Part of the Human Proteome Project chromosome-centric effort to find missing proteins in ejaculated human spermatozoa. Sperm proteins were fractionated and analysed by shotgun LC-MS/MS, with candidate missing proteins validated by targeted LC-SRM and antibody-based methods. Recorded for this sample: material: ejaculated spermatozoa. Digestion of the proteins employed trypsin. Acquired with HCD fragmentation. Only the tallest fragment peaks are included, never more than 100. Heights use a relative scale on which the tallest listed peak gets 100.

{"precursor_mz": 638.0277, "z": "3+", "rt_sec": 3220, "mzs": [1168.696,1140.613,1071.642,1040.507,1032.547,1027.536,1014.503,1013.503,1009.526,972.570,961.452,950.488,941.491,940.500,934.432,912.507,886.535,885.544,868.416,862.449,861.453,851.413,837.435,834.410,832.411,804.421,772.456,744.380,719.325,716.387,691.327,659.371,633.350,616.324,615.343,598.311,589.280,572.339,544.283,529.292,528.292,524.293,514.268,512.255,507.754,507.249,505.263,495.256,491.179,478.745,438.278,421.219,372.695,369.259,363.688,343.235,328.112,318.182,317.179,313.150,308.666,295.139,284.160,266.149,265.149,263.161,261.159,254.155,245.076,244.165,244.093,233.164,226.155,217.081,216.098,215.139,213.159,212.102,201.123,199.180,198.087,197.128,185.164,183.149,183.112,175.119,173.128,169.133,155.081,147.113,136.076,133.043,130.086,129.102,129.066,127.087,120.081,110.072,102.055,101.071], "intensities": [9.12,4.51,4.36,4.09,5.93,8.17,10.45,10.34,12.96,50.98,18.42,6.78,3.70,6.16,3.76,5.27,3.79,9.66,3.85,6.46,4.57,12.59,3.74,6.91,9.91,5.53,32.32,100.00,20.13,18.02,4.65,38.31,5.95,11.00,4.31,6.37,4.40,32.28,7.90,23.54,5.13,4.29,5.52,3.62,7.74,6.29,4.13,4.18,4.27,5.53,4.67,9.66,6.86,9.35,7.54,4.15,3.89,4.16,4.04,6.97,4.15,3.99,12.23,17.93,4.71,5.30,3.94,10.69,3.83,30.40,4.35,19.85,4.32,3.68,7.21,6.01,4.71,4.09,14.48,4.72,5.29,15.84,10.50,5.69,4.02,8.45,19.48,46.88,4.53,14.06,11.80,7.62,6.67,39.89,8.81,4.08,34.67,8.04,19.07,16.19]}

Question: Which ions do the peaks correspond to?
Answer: immonium Q (101.071); b2-NH3(2+) (120.081); y1-H2O (129.102); y1-NH3 (130.086); immonium C(cam) (133.043); y1 (147.113); int(PV-CO) (169.133); int(SI-CO) (173.128); int(SI-H2O) (183.112); int(VL-CO) (185.164); int(PV) (197.128); int(SQ-H2O) (198.087); int(SI) (201.123); int(PN) (212.102); int(VL) (213.159); int(TL) (215.139); int(SQ) (216.098); b4(2+) (265.149); int(PVS-H2O) (266.149); int(PVS) (284.160); int(SQP-H2O) (295.139); b5(2+) (308.666); int(SQP) (313.150); y3-H2O (343.235); b6-H2O(2+) (363.688); b3 (369.259); b6(2+) (372.695); b7(2+) (421.219); b9-H2O(2+) (505.263); b9(2+) (514.268); b4 (529.292); y5 (572.339); b5-H2O (598.311); b5 (616.324); y6 (659.371); a6 (716.387); b6 (744.380); y7 (772.456); y8 (885.544); a8 (912.507); b8 (940.500); y9 (972.570); b9-H2O (1009.526); b9 (1027.536); y10 (1071.642); b10 (1140.613); y11 (1168.696)

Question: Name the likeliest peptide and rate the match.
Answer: RVLC(cam)SQPVSILSPNTLK
Chance of being right: 99%

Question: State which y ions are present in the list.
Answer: y1, y5, y6, y7, y8, y9, y10 and y11.

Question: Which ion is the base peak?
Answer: m/z 744.380 is labelled b6, which refers to the first 6 residues (RVLCSQ), charge 1+.

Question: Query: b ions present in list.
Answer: b3, b4, b5, b6, b7, b8, b9 and b10.